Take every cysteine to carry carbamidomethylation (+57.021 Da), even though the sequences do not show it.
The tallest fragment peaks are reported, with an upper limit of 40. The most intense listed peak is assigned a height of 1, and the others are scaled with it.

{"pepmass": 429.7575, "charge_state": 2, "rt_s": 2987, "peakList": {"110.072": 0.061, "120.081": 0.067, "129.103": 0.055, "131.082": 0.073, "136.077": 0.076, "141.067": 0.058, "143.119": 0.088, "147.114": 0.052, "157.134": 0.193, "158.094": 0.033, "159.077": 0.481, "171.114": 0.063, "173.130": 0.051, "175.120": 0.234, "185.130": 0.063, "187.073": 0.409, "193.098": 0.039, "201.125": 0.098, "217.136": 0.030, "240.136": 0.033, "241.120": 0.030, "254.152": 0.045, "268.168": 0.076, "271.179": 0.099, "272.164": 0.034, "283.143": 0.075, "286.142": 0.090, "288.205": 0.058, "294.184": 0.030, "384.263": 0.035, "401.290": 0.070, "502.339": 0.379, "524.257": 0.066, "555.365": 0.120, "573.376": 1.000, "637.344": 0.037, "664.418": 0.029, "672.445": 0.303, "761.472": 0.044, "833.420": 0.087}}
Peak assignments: y5 = 573.376 | a2 = 159.077 | b2 = 187.073 | y4 = 502.339 | y6 = 672.445 | y1 = 175.120 | y5-H2O = 555.365 | y2-NH3 = 271.179 | b3 = 286.142 | AV-CO internal = 143.119 | y3 = 401.290 | AV internal = 171.114 | y2 = 288.205 | VAT-H2O internal = 254.152 | y3-NH3 = 384.263 | VAT internal = 272.164 | y1-NH3 = 158.094
Peptide call: DAVATLLR
Chance of being right: 0.99
Lower-ranked matches: none
Calculated mass: 857.4971 Da
Intensity explained: 71%
Cleavages seen: 6 of 7
Protein: Ubiquitin-like modifier-activating enzyme 1 (UBA1, A0A6J2E4P4)
Residues: 785-792
Protein's organism: Zalophus californianus

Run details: The sample under study is from Zalophus californianus. Recorded for this sample: material: cerebrospinal fluid; setting: stranded animals in rehabilitation, collected post-mortem. Digestion enzyme: trypsin. The experiment used Orbitrap Fusion Lumos as its mass spectrometer.